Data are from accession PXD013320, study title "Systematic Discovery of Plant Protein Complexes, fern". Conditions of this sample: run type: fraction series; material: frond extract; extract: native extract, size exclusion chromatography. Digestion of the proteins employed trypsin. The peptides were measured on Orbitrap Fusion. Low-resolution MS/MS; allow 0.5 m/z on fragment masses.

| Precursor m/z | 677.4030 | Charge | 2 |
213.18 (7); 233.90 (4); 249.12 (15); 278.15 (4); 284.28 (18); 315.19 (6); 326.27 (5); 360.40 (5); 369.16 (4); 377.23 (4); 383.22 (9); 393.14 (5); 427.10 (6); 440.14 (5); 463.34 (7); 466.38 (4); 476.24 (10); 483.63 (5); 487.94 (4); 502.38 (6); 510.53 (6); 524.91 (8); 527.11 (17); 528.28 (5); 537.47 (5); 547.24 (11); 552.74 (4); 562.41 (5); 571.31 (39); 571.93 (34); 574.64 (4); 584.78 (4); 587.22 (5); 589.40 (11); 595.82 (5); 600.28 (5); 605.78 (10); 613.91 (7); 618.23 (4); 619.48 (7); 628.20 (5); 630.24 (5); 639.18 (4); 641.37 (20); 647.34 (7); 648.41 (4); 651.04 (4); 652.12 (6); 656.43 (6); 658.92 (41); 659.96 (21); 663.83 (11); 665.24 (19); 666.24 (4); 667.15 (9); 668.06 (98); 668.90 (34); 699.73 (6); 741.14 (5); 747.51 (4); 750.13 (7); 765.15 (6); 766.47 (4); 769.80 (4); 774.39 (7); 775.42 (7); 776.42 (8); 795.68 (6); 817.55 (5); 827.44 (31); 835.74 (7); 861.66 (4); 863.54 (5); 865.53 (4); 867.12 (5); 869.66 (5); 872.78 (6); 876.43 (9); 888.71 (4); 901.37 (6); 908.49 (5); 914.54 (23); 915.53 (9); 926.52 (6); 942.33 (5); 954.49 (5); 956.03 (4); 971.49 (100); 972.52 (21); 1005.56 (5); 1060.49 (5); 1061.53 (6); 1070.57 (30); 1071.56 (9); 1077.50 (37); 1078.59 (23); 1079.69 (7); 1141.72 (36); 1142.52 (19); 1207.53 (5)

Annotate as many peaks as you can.
y4 502.38
y7 827.44
y8 914.54
y9 971.49
y10 1070.57
y11 1141.72
y11^2 571.31
b2 213.18
b3 284.28
b4 383.22
b5 440.14
b12 1207.53
y9-NH3 954.49
b6 or y10-H2O^2 527.11
parent-H2O^2 668.06
y8+i 915.53
y9+i 972.52
y10+i 1071.56

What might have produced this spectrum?
- VIAVGSPVEELLK | very high, 99%

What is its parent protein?
Alanine--tRNA ligase (KP509_17G026800, A0A8T2SWV6), residues 694 to 706.

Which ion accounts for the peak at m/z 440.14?
m/z 440.14 is b5: the first 5 residues (VIAVG), charge 1+.